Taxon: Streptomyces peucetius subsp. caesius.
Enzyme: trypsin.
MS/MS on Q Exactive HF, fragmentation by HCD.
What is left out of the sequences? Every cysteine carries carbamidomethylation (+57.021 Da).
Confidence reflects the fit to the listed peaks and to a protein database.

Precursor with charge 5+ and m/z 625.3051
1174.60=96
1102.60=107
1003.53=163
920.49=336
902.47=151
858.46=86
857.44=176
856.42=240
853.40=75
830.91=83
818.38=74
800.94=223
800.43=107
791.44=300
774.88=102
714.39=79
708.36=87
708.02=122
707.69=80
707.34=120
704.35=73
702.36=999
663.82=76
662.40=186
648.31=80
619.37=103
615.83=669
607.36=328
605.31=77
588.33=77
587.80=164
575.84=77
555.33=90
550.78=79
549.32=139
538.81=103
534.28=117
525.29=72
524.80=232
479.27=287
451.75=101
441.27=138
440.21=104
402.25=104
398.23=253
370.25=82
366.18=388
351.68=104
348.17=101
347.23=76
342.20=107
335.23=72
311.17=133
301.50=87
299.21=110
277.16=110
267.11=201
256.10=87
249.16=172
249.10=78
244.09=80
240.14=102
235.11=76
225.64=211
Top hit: KAVAQGGEDFGDAAEKTAAMGTDAKPGEFPR
Estimated confidence: highly likely, 90%
Calculated mass: 3121.4775 Da
Precursor mass error: +3.7 ppm
Matched intensity: 24%
Bonds covered: 9 of 30
Fragment ions:
m/z 244.09: int. GGE
m/z 299.21: b(3)
m/z 351.68: y(6)²⁺
m/z 370.25: b(4)
m/z 550.78: y(10)-NH3²⁺
m/z 555.33: b(6)
m/z 587.80: y(11)²⁺
m/z 605.31: y(5)
m/z 702.36: y(6)
m/z 707.34: y(21)³⁺
m/z 774.88: y(15)²⁺
m/z 856.42: b(9)
m/z 1174.60: y(11)